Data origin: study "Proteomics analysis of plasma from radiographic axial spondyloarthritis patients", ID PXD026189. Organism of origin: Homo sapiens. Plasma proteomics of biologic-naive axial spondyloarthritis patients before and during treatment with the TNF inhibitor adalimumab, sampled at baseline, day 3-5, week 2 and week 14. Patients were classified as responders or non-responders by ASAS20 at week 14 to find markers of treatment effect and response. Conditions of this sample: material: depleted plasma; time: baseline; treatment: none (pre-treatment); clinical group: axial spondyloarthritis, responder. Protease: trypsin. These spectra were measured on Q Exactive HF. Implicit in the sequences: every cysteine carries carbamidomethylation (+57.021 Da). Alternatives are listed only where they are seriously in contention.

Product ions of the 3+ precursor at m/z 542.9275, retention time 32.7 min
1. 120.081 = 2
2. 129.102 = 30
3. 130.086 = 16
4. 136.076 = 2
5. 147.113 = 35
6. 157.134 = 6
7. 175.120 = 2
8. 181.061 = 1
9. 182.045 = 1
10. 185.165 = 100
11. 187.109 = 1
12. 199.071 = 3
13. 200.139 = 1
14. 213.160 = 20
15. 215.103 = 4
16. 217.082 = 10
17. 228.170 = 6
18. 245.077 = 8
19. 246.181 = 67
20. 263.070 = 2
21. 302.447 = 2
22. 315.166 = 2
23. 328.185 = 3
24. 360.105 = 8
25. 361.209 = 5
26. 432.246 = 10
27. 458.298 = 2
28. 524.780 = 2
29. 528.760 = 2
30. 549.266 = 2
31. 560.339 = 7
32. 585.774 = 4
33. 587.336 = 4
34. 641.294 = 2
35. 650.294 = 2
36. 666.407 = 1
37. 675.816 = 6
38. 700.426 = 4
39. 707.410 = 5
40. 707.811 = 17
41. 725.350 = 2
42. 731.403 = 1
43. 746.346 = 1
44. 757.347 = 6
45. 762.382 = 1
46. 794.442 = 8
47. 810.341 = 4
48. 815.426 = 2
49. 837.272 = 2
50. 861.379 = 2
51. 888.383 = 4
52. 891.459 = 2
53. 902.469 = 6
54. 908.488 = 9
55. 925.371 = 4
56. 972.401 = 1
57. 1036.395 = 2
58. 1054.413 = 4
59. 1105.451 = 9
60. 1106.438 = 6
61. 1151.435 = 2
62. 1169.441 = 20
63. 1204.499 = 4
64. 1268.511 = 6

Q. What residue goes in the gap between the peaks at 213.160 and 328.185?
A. The residue matching the gap of 115.025 is aspartate (D), residue mass 115.027.

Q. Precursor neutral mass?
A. By the relation M = (m/z − 1.00728) × 3, M is 1625.761 Da.

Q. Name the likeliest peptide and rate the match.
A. LVDEDM[+15.9949]NSFKADVK
Estimated probability: 0.99

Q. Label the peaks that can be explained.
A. 120.081 immonium F, 129.102 y1-H2O, 130.086 y1-NH3, 147.113 y1, 185.165 a2, 187.109 VD-CO internal, 200.139 KA internal, 213.160 b2, 215.103 VD internal, 217.082 DE-CO internal, 228.170 y2-H2O, 245.077 DE internal, 246.181 y2, 263.070 DM[+15.9949] internal, 315.166 KAD internal, 328.185 b3, 360.105 DED internal, 361.209 y3, 432.246 y4, 560.339 y5, 585.774 y10++, 641.294 y11-H2O++, 650.294 y11++, 675.816 y12-CH4SO++, 707.410 y6, 707.811 y12++, 725.350 y13-CH4SO++, 757.347 y13++, 794.442 y7, 891.459 y8-NH3, 908.488 y8

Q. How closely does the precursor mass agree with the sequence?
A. Calc. m/z 542.9275, error 0.0 ppm.

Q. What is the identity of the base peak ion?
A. It is a2 at m/z 185.165: the first 2 residues (LV), charge 1+, minus CO.

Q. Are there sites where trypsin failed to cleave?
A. Yes, 1: after K10.

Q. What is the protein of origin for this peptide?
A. Inter-alpha-trypsin inhibitor heavy chain H3 (ITIH3, Q06033), residues 507 to 520.